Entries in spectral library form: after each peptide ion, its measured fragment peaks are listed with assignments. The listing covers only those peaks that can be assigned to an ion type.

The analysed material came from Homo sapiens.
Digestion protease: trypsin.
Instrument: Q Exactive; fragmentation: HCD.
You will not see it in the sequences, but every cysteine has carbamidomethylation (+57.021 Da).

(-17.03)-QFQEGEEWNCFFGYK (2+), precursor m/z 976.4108
387.165 1.00 b3+ | 367.197 0.66 y3+ | 935.407 0.54 y7+ | 159.091 0.53 W immonium | 514.265 0.48 y4+ | 1121.483 0.47 y8+ | 1250.523 0.42 y9+ | 258.108 0.38 int QE |
147.112 0.37 y1+ | 821.363 0.35 y6+ | 516.206 0.35 b4+ | 136.075 0.31 Y immonium | 298.100 0.29 int EGE-H2O | 1436.593 0.29 y11+ | 231.113 0.27 a2+ | 573.227 0.24 b5+ |
661.336 0.23 y5+ | 310.175 0.18 y2+ | 315.128 0.18 int QEG | 316.111 0.17 int EGE | 187.070 0.16 int EG | 276.133 0.15 int FQ | 702.269 0.12 b6+ | 1379.583 0.10 y10+ |
1565.636 0.10 y12+ | 240.097 0.10 int QE-H2O | 205.096 0.09 int FG | 275.080 0.08 int NC
Estimated confidence: very strong

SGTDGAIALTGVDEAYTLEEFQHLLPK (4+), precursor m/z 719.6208
244.165 1.00 y2+ | 655.304 0.33 b8-H2O+ | 673.314 0.30 b8+ | 1140.607 0.29 y9+ | 316.113 0.26 int DEA | 471.181 0.26 b6-H2O+ | 245.076 0.26 int DE | 1354.725 0.24 y11+ |
357.248 0.19 y3+ | 602.278 0.18 b7+ | 584.267 0.18 b7-H2O+ | 768.391 0.16 b9-H2O+ | 1011.560 0.16 y8+ | 759.406 0.16 y12++ | 882.522 0.15 y7+ | 1253.686 0.15 y10+ |
489.193 0.15 b6+ | 995.001 0.15 y17++ | 226.155 0.14 y2-H2O+ | 215.138 0.14 int LT | 916.956 0.14 y15++ | 244.092 0.13 int DGA | 607.393 0.13 y5+ | 1518.800 0.11 y12+ 13C |
794.924 0.11 y13++ | 373.173 0.11 int TGVD | 1517.791 0.10 y12+ | 1045.526 0.09 y18++ | 217.081 0.09 int TD | 786.399 0.09 b9+ | 272.123 0.09 int GVD | 926.462 0.08 b11-H2O+ |
678.377 0.08 y11++ 13C | 242.149 0.08 int GAI | 645.318 0.08 a8+ | 735.453 0.07 y6+ | 677.872 0.07 y11++ | 1588.843 0.07 y13+ | 1093.553 0.07 y19-NH3++ | 227.175 0.07 int LL
Estimated confidence: very strong